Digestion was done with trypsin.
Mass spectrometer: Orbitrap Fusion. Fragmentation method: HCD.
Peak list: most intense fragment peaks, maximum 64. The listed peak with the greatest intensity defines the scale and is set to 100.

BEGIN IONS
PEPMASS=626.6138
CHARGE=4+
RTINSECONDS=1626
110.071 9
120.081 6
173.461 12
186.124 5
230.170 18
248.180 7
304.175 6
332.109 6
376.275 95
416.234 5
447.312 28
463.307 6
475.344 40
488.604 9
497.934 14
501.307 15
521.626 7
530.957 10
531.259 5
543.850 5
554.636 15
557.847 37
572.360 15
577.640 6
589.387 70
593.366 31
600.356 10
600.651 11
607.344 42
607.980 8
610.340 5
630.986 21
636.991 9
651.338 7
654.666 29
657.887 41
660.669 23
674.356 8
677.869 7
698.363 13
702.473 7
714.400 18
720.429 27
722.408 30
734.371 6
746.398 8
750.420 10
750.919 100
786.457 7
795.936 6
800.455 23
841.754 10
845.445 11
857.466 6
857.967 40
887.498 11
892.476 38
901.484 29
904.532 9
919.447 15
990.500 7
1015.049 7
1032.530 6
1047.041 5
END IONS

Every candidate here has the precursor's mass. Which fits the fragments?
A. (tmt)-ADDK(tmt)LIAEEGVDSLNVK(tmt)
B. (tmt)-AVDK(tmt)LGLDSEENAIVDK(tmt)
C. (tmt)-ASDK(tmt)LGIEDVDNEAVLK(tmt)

The answer is A.

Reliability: 99%
Fragment matches: 750.92 b10^2+ | 376.28 y1 | 589.39 y3 | 657.89 b8^2+ | 475.34 y2 | 857.97 b12^2+ | 892.48 b13-H2O^2+ | 557.85 b6^2+ | 593.37 b7^2+ | 722.41 b9^2+ | 901.48 b13^2+ | 800.46 b11^2+ | 230.17 intact tag | 572.36 y3-NH3 | 501.31 b5^2+ | 887.50 y6-NH3 | 904.53 y6 | 1015.05 b15^2+ | 702.47 y4 | 651.34 y10-NH3^2+ | 416.23 b2 | 531.26 b3